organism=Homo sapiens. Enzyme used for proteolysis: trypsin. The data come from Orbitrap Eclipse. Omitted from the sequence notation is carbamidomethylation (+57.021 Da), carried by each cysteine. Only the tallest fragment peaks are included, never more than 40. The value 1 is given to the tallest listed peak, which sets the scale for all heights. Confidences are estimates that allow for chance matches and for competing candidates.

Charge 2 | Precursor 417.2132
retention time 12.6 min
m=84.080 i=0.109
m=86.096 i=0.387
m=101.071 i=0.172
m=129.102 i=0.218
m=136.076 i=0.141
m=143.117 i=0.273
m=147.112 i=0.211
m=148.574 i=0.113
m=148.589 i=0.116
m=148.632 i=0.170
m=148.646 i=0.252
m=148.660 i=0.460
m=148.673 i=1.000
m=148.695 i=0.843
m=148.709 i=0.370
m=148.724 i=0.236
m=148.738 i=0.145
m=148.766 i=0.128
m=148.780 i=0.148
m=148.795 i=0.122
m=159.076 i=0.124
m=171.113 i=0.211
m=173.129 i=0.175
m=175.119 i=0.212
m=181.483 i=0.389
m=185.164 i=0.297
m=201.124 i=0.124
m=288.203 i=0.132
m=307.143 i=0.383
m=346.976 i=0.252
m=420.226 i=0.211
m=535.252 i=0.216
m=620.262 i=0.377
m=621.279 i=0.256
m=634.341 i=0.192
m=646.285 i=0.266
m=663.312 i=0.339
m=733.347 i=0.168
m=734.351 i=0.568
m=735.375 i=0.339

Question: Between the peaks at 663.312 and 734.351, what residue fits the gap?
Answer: Gap 71.039: alanine (A), residue mass 71.037.

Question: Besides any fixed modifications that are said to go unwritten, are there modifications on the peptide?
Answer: No, none.

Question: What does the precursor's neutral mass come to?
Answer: 832.412 Da, which is the difference m/z − 1.00728 multiplied by 2.

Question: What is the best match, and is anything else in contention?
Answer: VAQDLCK
Confidence: 99%
Other possibilities: none

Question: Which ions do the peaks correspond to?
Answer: 147.112: y1, 307.143: y2, 420.226: y3, 535.252: y4, 663.312: y5, 734.351: y6, 171.113: b2, 129.102: y1-H2O, 646.285: y5-NH3, 143.117: a2, 84.080: immonium K-NH3, 86.096: immonium L/I, 101.071: immonium Q

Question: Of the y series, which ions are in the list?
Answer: y1, y2, y3, y4, y5 and y6.

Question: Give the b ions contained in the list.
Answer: b2.

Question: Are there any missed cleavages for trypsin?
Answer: No.